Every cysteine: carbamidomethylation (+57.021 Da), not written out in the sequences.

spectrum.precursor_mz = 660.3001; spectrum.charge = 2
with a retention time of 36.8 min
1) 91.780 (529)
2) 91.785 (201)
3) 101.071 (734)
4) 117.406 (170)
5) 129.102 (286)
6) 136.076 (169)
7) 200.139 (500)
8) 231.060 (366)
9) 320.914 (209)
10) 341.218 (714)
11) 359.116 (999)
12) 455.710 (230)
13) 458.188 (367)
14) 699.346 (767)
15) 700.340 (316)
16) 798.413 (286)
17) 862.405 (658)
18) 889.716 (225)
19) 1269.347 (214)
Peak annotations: 359.116 b3, 699.346 y6, 101.071 immonium Q, 341.218 y3, 862.405 y7, 458.188 b4, 231.060 b2, 798.413 y7-CH4SO, 129.102 y1-H2O, 136.076 immonium Y
Top hit: DDQVYPM[Oxidation]NPPK - 99%
Chemical formula: C57H86N14O20S | Calculated monoisotopic mass: 1318.5864 Da | Protein match: Myosin-1 (Myh1, Q5SX40) | Protein positions: 74-84 | Taxon: Mus musculus | Measured neutral mass: 1318.586 Da | Residues the ladder does not order: P6-N8, P9-K11

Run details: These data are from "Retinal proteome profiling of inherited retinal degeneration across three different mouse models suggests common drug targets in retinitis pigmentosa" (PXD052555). The biological source of the sample is Mus musculus. Recorded for this sample: material: retina; genotype: Pde6b rd10 homozygous; health: retinitis pigmentosa model; time: postnatal day 38; setting: dark rearing to postnatal day 28, then cyclic light rearing for 9 days; sex: female. Proteolysis: trypsin. Spectra were recorded on Q Exactive using HCD fragmentation.